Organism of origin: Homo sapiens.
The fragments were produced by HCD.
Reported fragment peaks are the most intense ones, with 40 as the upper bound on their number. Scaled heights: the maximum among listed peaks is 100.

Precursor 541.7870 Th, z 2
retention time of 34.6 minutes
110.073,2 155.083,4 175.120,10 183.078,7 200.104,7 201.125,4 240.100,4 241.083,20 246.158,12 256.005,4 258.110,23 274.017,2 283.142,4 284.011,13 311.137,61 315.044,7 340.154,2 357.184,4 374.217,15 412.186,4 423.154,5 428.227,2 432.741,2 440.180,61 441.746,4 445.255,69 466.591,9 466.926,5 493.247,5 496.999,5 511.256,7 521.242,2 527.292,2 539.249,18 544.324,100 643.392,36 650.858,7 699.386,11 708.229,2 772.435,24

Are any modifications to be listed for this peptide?
Reportable modification: yes; cyclisation to pyroglutamate on the N-terminus.

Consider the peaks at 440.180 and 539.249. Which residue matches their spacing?
The step is 99.069; valine (V) has residue mass 99.068 and matches it.

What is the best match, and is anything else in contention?
(-17.03)-QAQEVVAQAR
Confidence in the match: near certain, 99%

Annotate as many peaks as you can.
155.083 [a2], 175.120 [y1], 183.078 [b2], 200.104 [internal AQ], 240.100 [internal QE-H2O], 246.158 [y2], 258.110 [internal QE], 283.142 [a3], 311.137 [b3], 374.217 [y3], 412.186 [a4], 423.154 [b4-NH3], 428.227 [y4-NH3], 440.180 [b4], 441.746 [y8-H2O(2+)], 445.255 [y4], 511.256 [a5], 521.242 [b5-H2O], 527.292 [y5-NH3], 539.249 [b5], 544.324 [y5], 643.392 [y6], 772.435 [y7]

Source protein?
Sialidase-2 (NEU2, Q9Y3R4), residues 69 to 78.